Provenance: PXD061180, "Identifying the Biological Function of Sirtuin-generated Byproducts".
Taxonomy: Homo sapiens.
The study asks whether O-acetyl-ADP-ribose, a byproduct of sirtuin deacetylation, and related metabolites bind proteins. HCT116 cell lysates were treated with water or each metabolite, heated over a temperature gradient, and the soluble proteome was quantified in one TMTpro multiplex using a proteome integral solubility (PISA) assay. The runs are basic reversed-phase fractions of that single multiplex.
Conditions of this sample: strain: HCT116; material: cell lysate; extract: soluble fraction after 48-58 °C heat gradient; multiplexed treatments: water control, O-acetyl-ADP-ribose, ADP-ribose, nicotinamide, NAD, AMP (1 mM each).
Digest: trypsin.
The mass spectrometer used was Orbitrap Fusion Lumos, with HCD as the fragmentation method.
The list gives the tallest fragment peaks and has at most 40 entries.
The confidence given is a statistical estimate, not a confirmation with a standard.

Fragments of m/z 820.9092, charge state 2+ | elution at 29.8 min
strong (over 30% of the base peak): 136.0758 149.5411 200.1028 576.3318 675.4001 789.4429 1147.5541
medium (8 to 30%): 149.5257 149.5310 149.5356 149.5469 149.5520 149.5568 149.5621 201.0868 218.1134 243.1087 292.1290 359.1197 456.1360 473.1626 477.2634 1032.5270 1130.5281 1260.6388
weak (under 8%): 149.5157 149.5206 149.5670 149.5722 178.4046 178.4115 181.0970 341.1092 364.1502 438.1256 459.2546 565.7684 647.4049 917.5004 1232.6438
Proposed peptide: (tmtpro)-GDVVNQDDLYQA (0.99)
Elemental formula: C64[13C]7H110N16[15N]2O26
Monoisotopic mass: 1639.8014 Da
Precursor mass error: +1.5 ppm
Matched intensity: 72%
Bonds covered: 9 of 11
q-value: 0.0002
Protein: Glyoxylate reductase/hydroxypyruvate reductase (GRHPR, Q9UBQ7)
Precursor neutral mass: 1639.804 Da
Residues the ladder does not order: G1-D2, Q11-A12
Peak annotations:
m/z 136.0758: Imm-Y
m/z 200.1028: y2-H2O
m/z 201.0868: y2-NH3
m/z 218.1134: y2
m/z 243.1087: int NQ
m/z 292.1290: int YQ
m/z 359.1197: int QDD
m/z 364.1502: y3-NH3
m/z 459.2546: b2-H2O
m/z 473.1626: int NQDD
m/z 477.2634: b2
m/z 576.3318: b3
m/z 647.4049: a4
m/z 675.4001: b4
m/z 789.4429: b5
m/z 917.5004: b6
m/z 1032.5270: b7
m/z 1130.5281: b8-NH3
m/z 1147.5541: b8
m/z 1232.6438: a9
m/z 1260.6388: b9